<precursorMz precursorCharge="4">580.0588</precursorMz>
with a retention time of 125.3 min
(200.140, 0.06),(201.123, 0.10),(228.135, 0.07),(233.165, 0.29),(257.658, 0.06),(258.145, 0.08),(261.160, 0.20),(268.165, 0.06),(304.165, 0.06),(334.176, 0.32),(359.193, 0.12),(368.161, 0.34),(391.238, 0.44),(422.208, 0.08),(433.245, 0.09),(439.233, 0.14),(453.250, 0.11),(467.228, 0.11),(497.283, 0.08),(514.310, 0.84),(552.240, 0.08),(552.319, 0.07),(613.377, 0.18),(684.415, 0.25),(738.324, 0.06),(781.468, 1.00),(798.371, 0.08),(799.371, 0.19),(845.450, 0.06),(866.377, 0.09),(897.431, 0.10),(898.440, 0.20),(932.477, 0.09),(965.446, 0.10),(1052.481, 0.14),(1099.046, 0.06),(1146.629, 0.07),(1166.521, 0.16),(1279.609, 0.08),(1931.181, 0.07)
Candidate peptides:
1. SGINSVQWHLGEDIPAVPNKR [very likely, 90%]
Mods: none | Chemical formula: C102H161N31O31 | Calculated mass: 2316.1975 Da | Bonds covered: 5 of 20 | Precursor neutral mass: 2316.206 Da | Residues the ladder does not order: S1-I3, N4-I14, P18-R21
Marked peaks: 514.310 -> y4; 257.658 -> y4 2+; 613.377 -> y5; 684.415 -> y6; 781.468 -> y7; 391.238 -> y7 2+; 261.160 -> y7 3+; 258.145 -> b3; 497.283 -> y4-NH3; 200.140 -> internal-IN-CO; 228.135 -> internal-IN; 268.165 -> internal-PAV

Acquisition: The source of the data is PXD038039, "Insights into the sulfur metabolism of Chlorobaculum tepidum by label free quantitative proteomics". The biological source of the sample is Chlorobaculum tepidum TLS. The proteins had been digested by trypsin. Precursors were fragmented using HCD.